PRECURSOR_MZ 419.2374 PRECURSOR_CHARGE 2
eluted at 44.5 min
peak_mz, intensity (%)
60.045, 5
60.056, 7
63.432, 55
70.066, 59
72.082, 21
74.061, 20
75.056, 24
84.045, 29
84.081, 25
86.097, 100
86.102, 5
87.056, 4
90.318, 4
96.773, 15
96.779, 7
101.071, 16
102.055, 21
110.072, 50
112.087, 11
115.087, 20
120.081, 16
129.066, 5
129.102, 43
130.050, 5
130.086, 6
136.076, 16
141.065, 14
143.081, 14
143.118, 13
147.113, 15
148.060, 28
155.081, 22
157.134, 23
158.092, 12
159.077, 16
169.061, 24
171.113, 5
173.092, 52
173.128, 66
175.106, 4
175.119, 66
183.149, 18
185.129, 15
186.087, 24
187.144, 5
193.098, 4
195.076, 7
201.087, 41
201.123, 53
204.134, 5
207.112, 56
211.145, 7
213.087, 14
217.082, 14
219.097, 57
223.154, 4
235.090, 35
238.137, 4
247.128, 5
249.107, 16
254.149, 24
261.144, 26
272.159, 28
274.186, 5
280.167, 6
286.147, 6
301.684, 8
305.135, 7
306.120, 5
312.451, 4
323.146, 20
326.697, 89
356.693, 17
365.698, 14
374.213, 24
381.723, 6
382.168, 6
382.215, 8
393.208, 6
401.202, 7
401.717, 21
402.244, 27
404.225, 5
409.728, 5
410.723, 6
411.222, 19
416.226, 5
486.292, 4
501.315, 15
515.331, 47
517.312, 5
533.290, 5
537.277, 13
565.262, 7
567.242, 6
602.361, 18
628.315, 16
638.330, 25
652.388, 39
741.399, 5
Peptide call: GQHLQVR
P(correct): 98%
Molecular formula: C35H60N14O10; Calculated mass: 836.4617 Da; Precursor mass error: -1.7 ppm; Intensity explained: 31%; Backbone bonds with an ion: 5 of 6; Precursor neutral mass: 836.460 Da; Peptide ends: one end was not made by the enzyme; Order taken from the database: G1-Q2
Peak annotations: 72.082 immonium V, 84.045 immonium Q-NH3, 86.097 immonium L/I, 101.071 immonium Q, 110.072 immonium H, 112.087 immonium R-NH3, 158.092 a2, 169.061 b2-NH3, 175.119 y1, 186.087 b2, 274.186 y2, 305.135 b3-H2O, 306.120 b3-NH3, 323.146 b3, 326.697 y5 2+, 382.215 y6-NH3 2+, 402.244 y3, 410.723 precursor-NH3 2+, 515.331 y4, 652.388 y5

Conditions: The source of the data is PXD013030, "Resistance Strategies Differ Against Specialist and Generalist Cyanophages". The study examines how naturally resistant marine Synechococcus cyanobacteria resist infection by specialist and generalist cyanophages, and whether resistance acts outside the cell (blocking entry) or inside it (arrest during infection). Proteomics was run on cyanobacterial cultures infected with cyanophages, plus an uninfected culture. The sample: organism: Synechococcus; treatment: cyanophage infection. Protease: trypsin. Instrument: Q Exactive; fragmentation: HCD.